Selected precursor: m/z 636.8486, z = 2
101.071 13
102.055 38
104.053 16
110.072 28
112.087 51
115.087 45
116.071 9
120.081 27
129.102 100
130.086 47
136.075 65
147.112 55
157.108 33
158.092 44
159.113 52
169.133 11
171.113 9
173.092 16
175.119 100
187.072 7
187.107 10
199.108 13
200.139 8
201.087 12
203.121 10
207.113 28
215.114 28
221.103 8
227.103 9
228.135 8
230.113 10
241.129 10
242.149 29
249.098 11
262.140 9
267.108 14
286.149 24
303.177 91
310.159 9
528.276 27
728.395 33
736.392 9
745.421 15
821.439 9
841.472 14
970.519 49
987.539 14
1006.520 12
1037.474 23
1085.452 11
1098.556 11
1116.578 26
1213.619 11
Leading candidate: REIESIIEAGR
Reliability: 99%
Elemental formula: C53H93N17O19 | Theoretical neutral mass: 1271.6834 Da | Explained intensity: 43% | Bond coverage: 7 of 10 | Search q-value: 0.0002 | From protein: Ribosomal large subunit pseudouridine synthase B (rluB, Q8X4Q8) | Species: Escherichia coli
Peaks accounted for:
  102.055 imm E
  112.087 imm R-17
  157.108 y1-18
  158.092 y1-17
  175.119 y1
  215.114 y2-17
  286.149 b2
  303.177 y3
  528.276 b4
  728.395 b6
  745.421 y7
  841.472 b7
  970.519 b8
  987.539 y9
  1116.578 y10

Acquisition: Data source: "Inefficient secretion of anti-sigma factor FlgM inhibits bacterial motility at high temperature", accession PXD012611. The sample was prepared from Escherichia coli. Conditions of this sample: run type: fraction series; material: cells; pool: peptides of all growth temperatures (37°C and 42°C); extract: high pH reversed-phase peptide fraction. The digesting enzyme was trypsin. The instrument used was Q Exactive.